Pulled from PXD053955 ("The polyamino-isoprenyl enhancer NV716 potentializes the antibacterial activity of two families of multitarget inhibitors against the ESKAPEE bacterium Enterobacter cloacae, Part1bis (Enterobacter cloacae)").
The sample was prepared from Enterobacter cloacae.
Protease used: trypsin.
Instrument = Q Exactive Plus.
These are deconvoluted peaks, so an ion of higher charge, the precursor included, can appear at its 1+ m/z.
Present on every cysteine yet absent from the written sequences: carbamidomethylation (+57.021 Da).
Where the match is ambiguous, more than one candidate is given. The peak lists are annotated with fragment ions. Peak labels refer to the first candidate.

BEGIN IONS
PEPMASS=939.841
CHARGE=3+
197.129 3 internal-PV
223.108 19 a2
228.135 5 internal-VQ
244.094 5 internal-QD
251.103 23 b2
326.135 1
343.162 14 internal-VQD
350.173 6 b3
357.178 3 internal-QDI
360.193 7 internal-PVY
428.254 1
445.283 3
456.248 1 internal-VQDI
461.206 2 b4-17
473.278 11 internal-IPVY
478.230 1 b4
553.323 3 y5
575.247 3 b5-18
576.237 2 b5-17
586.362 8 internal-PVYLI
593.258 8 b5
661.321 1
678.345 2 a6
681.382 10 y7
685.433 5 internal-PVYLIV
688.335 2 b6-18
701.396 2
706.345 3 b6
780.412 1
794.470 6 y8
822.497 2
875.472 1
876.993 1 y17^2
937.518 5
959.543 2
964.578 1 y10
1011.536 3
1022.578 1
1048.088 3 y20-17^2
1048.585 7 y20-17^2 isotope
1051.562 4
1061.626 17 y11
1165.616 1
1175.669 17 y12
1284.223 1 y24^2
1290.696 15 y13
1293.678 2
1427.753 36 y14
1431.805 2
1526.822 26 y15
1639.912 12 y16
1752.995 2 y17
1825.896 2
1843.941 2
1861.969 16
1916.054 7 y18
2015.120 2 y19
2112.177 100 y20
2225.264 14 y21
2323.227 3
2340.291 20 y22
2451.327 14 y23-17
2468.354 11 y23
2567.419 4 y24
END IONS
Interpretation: SYVQDIPVYLIVHDNPGLLGAGAHLR 99%
PTMs: none
Theoretical neutral mass: 2816.4973 Da
Bond coverage: 18 of 25
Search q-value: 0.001
Precursor neutral mass: 2816.501 Da
Order not fixed by the main ion series: S1-Y2, G17-L18, G20-A21, G22-R26